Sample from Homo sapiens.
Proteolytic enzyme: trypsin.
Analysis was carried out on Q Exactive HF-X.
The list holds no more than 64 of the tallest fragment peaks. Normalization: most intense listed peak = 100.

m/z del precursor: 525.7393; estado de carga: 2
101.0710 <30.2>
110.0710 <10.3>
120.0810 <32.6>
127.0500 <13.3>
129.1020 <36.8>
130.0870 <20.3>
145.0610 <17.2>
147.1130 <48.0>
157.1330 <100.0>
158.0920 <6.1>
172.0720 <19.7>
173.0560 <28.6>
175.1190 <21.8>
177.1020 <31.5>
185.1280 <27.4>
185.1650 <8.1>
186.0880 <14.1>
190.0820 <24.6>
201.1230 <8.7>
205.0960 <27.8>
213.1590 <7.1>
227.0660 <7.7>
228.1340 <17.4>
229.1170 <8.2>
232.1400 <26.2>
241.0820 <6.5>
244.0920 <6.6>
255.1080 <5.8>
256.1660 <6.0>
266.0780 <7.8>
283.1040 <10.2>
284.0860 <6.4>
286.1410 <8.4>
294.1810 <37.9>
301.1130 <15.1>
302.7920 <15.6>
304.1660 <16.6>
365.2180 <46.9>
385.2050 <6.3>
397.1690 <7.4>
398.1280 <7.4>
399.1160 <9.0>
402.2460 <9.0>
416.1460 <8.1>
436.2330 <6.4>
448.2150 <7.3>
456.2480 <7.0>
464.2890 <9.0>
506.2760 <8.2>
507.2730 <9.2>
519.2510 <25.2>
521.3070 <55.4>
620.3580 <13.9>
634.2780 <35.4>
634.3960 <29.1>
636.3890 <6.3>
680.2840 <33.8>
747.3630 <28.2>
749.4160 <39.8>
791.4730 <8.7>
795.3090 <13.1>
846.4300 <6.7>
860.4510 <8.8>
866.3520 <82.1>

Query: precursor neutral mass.
1049.464 Da, from (m/z − 1.00728) × 2.

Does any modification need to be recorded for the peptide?
Yes. What should be reported: methylthio (MMTS) blocking on C5.

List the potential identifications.
AIADC[Methylthio]ENIR, confident, 99%

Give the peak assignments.
175.1190 y1
402.2460 y3
680.2840 y5
795.3090 y6
866.3520 y7
185.1280 b2
256.1660 b3
158.0920 y1-NH3
157.1330 a2

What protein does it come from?
GrpE protein homolog 2, mitochondrial (GRPEL2, Q8TAA5), residues 83 to 91.

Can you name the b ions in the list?
b2 and b3.

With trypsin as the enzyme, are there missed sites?
No, none.

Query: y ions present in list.
y1, y3, y5, y6 and y7.